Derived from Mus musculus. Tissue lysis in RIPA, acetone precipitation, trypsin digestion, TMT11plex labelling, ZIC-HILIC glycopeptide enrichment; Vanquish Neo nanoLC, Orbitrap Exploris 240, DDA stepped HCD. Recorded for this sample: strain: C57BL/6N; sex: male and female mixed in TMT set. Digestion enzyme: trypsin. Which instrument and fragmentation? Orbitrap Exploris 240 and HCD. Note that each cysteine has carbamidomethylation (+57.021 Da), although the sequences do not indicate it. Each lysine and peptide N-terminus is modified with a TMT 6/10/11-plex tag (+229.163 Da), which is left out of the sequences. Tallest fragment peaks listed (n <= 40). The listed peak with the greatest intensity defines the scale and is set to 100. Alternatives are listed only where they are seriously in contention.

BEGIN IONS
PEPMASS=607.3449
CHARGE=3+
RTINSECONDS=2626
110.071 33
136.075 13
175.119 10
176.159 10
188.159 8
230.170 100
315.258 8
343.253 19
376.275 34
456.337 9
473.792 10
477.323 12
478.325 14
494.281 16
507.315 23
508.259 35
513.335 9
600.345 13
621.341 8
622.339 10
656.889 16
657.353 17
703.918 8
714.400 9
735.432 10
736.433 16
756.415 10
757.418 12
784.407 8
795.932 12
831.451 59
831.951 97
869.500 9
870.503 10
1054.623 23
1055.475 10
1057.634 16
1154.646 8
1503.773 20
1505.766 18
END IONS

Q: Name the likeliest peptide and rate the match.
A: YDLYGKDMK (confidence 0.99)

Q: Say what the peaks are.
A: 376.275 = y1, 507.315 = y2, 622.339 = y3, 600.345 = y6(2+), 656.889 = y7(2+), 714.400 = y8(2+), 508.259 = b2, 621.341 = b3, 784.407 = b4, 657.353 = b7(2+), 756.415 = a4, 136.075 = imm(Y), 230.170 = intact tag

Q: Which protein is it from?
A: Glutathione S-transferase A1 (Gsta1, P13745), residues 79 to 87 (not unique: other genes encoding it, 3).

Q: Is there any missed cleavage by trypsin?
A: 1 found, after K6.

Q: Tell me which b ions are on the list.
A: b2, b3, b4 and b7.

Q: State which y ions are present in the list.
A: y1, y2, y3, y6, y7 and y8.